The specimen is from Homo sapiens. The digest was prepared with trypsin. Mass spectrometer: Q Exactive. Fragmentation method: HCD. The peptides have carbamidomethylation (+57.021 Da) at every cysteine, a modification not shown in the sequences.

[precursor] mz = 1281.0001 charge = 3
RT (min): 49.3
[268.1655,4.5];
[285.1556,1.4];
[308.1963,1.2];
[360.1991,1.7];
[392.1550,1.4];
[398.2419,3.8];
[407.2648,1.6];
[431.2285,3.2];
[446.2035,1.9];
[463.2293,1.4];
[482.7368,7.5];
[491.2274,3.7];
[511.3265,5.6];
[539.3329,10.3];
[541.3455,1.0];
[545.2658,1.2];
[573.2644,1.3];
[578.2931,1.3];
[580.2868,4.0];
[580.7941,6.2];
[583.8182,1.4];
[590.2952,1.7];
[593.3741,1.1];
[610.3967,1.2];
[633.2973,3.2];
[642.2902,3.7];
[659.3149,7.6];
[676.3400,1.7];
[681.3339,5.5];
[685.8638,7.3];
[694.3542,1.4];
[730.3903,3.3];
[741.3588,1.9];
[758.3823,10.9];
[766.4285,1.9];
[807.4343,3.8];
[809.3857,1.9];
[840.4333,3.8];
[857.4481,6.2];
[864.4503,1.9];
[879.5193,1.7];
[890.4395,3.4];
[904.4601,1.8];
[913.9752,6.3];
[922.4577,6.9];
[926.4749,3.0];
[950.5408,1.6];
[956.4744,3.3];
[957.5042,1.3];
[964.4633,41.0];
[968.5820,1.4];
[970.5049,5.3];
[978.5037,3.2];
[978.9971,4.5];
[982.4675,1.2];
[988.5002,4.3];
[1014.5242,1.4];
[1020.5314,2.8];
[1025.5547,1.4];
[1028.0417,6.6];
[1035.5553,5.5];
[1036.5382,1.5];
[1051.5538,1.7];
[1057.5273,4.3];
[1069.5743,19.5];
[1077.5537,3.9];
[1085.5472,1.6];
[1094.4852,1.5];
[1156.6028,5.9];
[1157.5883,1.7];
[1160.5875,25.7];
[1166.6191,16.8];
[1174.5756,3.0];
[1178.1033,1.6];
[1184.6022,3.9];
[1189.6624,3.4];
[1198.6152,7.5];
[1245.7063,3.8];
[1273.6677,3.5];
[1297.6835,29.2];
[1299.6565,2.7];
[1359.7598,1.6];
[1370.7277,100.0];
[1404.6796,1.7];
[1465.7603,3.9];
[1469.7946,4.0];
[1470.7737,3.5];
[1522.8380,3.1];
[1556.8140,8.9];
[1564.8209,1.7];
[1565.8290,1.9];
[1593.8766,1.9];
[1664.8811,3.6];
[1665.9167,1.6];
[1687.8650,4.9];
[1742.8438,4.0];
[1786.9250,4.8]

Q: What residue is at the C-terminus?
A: Arginine, symbol R.

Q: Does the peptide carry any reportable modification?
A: No modification to report.

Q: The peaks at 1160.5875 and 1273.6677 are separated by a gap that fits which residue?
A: The two peaks differ by 113.0802; this matches leucine or isoleucine (L/I), residue mass 113.0841.

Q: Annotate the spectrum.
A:
ion	m/z
y3+	360.1991
y5+	580.2868
y6+	681.3339
y8+	964.4633
y8++	482.7368
y10+	1160.5875
y10++	580.7941
y11+	1273.6677
y12+	1370.7277
y12++	685.8638
y13+	1469.7946
y14+	1556.8140
y15+	1687.8650
y16+	1786.9250
y20++	1057.5273
b4+	463.2293
b8+	809.3857
b9+	922.4577
b10+	1035.5553
b11+	1198.6152
b12+	1297.6835
b14+	1465.7603
b15+	1564.8209
b16++	864.4503
b19++	978.5037
b20++	1028.0417
b21++	1077.5537
y19-NH3++	1020.5314
b9-H2O+	904.4601
b23-NH3++	1178.1033
internal VPA	268.1655
internal PLP	308.1963
internal YGGN	392.1550
internal VPLP	407.2648
internal YVPA	431.2285
b19++ iso1	978.9971
b15+ iso1	1565.8290

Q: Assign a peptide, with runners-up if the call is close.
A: IDPHTGTSILYVPAVYGGNVVMSVPLPVPWTGYQGR [0.99]

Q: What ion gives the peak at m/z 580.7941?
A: The signal at m/z 580.7941 corresponds to y10++, namely the last 10 residues (PVPWTGYQGR), charge 2+.

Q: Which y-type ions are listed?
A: y3, y5, y6, y8, y10, y11, y12, y13, y14, y15, y16 and y20.

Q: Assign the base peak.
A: The m/z 1370.7277 peak is y12+, meaning the last 12 residues (PLPVPWTGYQGR), charge 1+.